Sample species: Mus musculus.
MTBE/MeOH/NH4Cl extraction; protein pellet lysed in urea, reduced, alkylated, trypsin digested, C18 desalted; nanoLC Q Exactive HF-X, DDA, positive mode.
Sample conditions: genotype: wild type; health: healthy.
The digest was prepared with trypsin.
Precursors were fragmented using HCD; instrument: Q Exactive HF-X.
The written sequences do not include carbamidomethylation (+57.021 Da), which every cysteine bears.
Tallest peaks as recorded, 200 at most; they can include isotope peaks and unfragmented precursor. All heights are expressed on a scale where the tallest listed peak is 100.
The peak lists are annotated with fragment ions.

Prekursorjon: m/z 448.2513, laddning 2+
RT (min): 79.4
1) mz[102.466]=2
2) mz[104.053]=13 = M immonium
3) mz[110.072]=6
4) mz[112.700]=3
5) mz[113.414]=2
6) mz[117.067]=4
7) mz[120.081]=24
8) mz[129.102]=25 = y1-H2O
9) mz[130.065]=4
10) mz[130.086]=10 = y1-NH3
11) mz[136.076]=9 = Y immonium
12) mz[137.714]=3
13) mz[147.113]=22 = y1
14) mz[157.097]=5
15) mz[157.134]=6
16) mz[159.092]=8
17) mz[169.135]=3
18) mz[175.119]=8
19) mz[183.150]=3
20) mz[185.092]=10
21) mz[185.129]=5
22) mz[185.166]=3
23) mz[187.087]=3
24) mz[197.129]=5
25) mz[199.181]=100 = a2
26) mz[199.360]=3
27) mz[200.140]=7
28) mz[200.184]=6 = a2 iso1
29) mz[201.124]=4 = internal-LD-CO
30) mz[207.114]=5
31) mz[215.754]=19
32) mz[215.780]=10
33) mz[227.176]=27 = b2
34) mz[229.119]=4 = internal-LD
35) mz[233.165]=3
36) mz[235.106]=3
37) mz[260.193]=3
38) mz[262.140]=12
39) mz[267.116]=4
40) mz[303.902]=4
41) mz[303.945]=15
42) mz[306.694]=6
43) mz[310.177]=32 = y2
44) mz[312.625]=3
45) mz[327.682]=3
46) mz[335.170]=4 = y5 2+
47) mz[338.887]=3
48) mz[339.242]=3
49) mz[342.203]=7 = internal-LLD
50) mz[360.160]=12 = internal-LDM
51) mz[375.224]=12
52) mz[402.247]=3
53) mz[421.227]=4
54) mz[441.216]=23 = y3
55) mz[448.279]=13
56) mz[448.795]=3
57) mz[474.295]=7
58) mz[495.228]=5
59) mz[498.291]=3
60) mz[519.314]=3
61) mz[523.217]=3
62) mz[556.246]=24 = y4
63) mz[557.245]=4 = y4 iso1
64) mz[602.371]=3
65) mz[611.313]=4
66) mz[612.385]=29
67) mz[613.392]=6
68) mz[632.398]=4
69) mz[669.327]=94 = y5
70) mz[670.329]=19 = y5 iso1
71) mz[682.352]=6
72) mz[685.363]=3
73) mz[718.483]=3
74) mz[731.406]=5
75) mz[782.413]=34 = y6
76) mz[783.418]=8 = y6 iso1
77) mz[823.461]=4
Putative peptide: LLLDMYK [high]
Chemical formula: C42H70N8O11S
Calculated mass: 894.4885 Da
Precursor error: -0.5 ppm
Intensity explained: 58%
Protein match: E3 ubiquitin-protein ligase BRE1B (Rnf40, Q3U319)
Measured neutral mass: 894.488 Da
Order not shown by the fragments: none